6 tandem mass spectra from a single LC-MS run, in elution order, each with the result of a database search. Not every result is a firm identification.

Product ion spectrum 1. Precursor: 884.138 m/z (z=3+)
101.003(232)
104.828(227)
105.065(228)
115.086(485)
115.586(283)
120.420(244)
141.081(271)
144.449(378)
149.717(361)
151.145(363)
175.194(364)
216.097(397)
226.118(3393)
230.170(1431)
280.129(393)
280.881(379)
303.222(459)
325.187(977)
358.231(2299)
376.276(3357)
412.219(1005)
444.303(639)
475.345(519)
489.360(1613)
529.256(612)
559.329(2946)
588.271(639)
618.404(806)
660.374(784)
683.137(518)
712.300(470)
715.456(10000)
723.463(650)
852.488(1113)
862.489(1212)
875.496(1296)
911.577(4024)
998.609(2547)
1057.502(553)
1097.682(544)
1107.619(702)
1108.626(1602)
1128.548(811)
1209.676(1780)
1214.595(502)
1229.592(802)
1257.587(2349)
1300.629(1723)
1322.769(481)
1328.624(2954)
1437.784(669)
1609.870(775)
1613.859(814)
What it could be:
* SQTDRPPFQAEAPQVSPVPELK(+229.16): 0.99
PTMs: a TMT 6/10/11-plex tag on K22
Molecular formula: C115[13C]4H189N30[15N]O37
Matched intensity: 68%
Measured neutral mass: 2649.392 Da
Stretches of unproven order: S1-Q2, T3-R5, P6-Q9, P13-Q14, P17-V18
Ions assigned: 376.276 (y(1)); 489.360 (y(2)); 618.404 (y(3)); 715.456 (y(4)); 358.231 (y(4)^2); 911.577 (y(6)); 998.609 (y(7)); 1097.682 (y(8)); 216.097 (b(2)); 588.271 (b(5)); 1057.502 (b(9)); 529.256 (b(9)^2); 1128.548 (b(10)); 1257.587 (b(11)); 1328.624 (b(12)); 852.488 (y(14)-H2O^2); 1229.592 (a(11)); 1300.629 (a(12)); 226.118 (int. PQ); 325.187 (int. PQV); 412.219 (int. PQVS); 230.170 (tag ion)

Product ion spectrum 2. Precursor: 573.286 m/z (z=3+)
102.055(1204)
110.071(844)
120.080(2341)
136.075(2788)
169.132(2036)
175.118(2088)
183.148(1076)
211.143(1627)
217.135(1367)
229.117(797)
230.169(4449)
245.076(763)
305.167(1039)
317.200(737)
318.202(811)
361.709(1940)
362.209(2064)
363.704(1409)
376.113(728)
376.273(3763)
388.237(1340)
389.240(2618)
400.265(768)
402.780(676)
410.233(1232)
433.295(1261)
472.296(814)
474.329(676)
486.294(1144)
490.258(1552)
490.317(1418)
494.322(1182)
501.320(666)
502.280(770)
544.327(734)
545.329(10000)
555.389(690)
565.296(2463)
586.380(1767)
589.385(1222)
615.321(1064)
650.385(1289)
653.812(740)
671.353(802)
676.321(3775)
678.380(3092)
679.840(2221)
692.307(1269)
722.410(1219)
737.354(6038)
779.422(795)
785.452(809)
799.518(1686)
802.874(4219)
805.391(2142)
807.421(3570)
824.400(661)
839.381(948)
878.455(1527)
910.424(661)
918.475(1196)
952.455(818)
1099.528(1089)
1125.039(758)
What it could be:
* (+229.16)-FMGIEAYGESIDR at M+1: 0.99
PTMs: a TMT 6/10/11-plex tag on the N-terminus
Molecular formula: C73[13C]4H118N17[15N]O24S
Matched intensity: 30%
Measured neutral mass: 1716.836 Da (M+1 peak)
Stretches of unproven order: F1-G3, G8-E9, S10-D12
Ions assigned: 175.118 (y(1)); 490.258 (y(4)); 676.321 (y(6)); 839.381 (y(7)); 910.424 (y(8)); 565.296 (b(3)); 678.380 (b(4)); 807.421 (b(5)); 878.455 (b(6)); 650.385 (a(4)); 779.422 (a(5)); 102.055 (Imm-E); 120.080 (Imm-F); 136.075 (Imm-Y); 230.169 (tag ion)

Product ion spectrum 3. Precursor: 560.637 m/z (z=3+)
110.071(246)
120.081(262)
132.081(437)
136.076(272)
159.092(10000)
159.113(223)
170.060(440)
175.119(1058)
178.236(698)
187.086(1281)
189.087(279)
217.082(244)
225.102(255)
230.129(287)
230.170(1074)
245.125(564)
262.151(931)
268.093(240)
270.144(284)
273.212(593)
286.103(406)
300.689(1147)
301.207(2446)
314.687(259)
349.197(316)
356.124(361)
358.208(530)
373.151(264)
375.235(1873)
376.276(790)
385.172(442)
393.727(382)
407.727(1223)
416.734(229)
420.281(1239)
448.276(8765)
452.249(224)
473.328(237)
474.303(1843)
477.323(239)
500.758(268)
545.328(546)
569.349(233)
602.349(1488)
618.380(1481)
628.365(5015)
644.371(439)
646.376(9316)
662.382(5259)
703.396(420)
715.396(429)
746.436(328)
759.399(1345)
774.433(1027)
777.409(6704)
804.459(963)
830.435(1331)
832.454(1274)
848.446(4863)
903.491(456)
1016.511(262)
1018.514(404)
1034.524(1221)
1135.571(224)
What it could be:
* (+229.16)-AFPTWADTSVLSR: 0.75
Measured neutral mass: 1678.889 Da
Ions assigned: 175.119 (y(1)); 262.151 (y(2)); 375.235 (y(3)); 474.303 (y(4)); 662.382 (y(6)); 777.409 (y(7)); 848.446 (y(8)); 1034.524 (y(9)); 1135.571 (y(10)); 301.207 (b(1)); 448.276 (b(2)); 545.328 (b(3)); 646.376 (b(4)); 832.454 (b(5)); 903.491 (b(6)); 1018.514 (b(7)); 245.125 (y(2)-NH3); 358.208 (y(3)-NH3); 644.371 (y(6)-H2O); 759.399 (y(7)-H2O); 830.435 (y(8)-H2O); 1016.511 (y(9)-H2O); 628.365 (b(4)-H2O); 273.212 (a(1)); 420.281 (a(2)); 618.380 (a(4)); 804.459 (a(5)); 189.087 (int. TS); 217.082 (int. DT); 373.151 (int. WAD); 120.081 (Imm-F); 159.092 (Imm-W); 230.170 (tag ion)

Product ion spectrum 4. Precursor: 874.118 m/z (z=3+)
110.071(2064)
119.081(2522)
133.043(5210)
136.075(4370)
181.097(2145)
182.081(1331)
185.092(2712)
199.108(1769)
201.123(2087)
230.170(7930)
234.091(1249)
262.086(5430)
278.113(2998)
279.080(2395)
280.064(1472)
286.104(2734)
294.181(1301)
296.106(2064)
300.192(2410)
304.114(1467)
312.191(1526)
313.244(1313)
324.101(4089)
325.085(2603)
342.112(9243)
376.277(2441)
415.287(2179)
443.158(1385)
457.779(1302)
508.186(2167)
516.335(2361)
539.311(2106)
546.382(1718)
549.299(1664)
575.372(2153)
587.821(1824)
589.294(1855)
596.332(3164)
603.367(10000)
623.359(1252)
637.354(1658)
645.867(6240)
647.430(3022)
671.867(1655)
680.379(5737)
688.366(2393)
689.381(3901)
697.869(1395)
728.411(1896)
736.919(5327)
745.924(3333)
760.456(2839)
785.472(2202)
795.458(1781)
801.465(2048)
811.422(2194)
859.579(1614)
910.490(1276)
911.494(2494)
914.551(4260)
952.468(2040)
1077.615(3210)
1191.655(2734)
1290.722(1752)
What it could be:
* STGK(+229.16)PTLYNVSLVLSDTATTC(+57.02)Y: 0.99
PTMs: a TMT 6/10/11-plex tag on K4 and carbamidomethylation on C21
Molecular formula: C112[13C]4H187N26[15N]O39S
Matched intensity: 74%
Measured neutral mass: 2619.332 Da
Stretches of unproven order: S1-T2, G3-K4, P5-T6, L14-T19
Ions assigned: 182.081 (y(1)); 342.112 (y(2)); 443.158 (y(3)); 811.422 (y(20)^3); 603.367 (b(4)); 801.465 (b(6)); 914.551 (b(7)); 457.779 (b(7)^2); 1077.615 (b(8)); 539.311 (b(8)^2); 1191.655 (b(9)); 596.332 (b(9)^2); 1290.722 (b(10)); 645.867 (b(10)^2); 689.381 (b(11)^2); 745.924 (b(12)^2); 795.458 (b(13)^2); 324.101 (y(2)-H2O); 587.821 (b(9)-NH3^2); 637.354 (b(10)-NH3^2); 680.379 (b(11)-H2O^2); 736.919 (b(12)-H2O^2); 575.372 (a(4)); 181.097 (int. PT-H2O); 199.108 (int. PT); 201.123 (int. SL); 234.091 (int. TC(+57.02)-CO); 262.086 (int. TC(+57.02)); 278.113 (int. YN); 286.104 (int. SDT-H2O); 294.181 (int. PTL-H2O); 300.192 (int. VSL); 304.114 (int. SDT); 312.191 (int. PTL); 415.287 (int. GK(+229.16)); 516.335 (int. TGK(+229.16)); 589.294 (int. PTLYN); 688.366 (int. PTLYNV); 133.043 (Imm-C(cam)); 136.075 (Imm-Y); 230.170 (tag ion)

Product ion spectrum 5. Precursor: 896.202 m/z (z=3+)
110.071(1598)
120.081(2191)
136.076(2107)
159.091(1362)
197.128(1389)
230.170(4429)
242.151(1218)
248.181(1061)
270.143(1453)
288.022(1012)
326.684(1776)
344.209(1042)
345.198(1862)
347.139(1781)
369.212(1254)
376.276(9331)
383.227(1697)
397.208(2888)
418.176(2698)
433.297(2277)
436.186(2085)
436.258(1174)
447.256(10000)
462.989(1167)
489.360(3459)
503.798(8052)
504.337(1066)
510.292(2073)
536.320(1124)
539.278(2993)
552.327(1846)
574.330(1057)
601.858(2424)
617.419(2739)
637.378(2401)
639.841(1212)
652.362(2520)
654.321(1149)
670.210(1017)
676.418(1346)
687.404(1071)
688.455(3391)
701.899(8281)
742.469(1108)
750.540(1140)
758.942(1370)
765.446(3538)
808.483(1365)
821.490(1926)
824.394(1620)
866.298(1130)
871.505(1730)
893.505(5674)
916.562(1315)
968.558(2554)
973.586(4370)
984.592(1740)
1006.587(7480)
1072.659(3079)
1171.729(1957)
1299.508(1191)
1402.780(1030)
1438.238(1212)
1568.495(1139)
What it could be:
* (+229.16)-N(+0.98)GHIIQLPVAEIVVGDIAQIK(+229.16): 0.98
PTMs: a TMT 6/10/11-plex tag on the N-terminus, deamidation on N1 and a TMT 6/10/11-plex tag on K21
Molecular formula: C117[13C]8H210N28[15N]2O34
Matched intensity: 68%
Measured neutral mass: 2685.584 Da
Stretches of unproven order: G2-H3, D16-I17
Ions assigned: 376.276 (y(1)); 489.360 (y(2)); 617.419 (y(3)); 688.455 (y(4)); 916.562 (y(6)); 973.586 (y(7)); 1072.659 (y(8)); 1171.729 (y(9)); 345.198 (b(1)); 539.278 (b(3)); 270.143 (b(3)^2); 652.362 (b(4)); 326.684 (b(4)^2); 765.446 (b(5)); 383.227 (b(5)^2); 893.505 (b(6)); 447.256 (b(6)^2); 1006.587 (b(7)); 503.798 (b(7)^2); 552.327 (b(8)^2); 601.858 (b(9)^2); 637.378 (b(10)^2); 1402.780 (b(11)); 701.899 (b(11)^2); 197.128 (int. PV); 242.151 (int. IQ); 397.208 (int. PVAE); 510.292 (int. PVAEI); 110.071 (Imm-H); 230.170 (tag ion)

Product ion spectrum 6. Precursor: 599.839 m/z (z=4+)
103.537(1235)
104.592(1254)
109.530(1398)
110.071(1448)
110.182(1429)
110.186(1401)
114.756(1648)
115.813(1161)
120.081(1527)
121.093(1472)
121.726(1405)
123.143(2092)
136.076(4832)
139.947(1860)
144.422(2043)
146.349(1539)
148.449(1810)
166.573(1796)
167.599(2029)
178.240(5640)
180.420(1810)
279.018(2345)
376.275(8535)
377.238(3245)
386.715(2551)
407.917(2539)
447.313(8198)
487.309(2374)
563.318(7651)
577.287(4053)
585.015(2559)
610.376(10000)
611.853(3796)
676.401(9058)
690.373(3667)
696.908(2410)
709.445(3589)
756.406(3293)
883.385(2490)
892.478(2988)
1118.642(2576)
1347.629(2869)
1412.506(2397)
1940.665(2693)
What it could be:
* (+229.16)-FWITN(+0.98)GPDADILLVYAK(+229.16) at M+1: 0.90
PTMs: a TMT 6/10/11-plex tag on the N-terminus, deamidation on N5 and a TMT 6/10/11-plex tag on K17
Molecular formula: C109[13C]8H177N21[15N]2O30
Matched intensity: 46%
Measured neutral mass: 2395.327 Da (M+1 peak)
Stretches of unproven order: T4-N5, G6-D10
Ions assigned: 376.275 (y(1)); 447.313 (y(2)); 610.376 (y(3)); 709.445 (y(4)); 377.238 (b(1)); 563.318 (b(2)); 676.401 (b(3)); 892.478 (b(5)); 1347.629 (b(10)); 120.081 (Imm-F); 136.076 (Imm-Y)

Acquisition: Sample: Felis catus. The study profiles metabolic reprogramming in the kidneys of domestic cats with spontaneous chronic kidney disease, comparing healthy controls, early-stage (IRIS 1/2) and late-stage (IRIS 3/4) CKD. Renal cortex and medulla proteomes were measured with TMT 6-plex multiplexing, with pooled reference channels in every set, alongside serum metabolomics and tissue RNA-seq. The sample: material: kidney medulla. Proteins were cut into peptides with trypsin. Acquired on Orbitrap Fusion Lumos.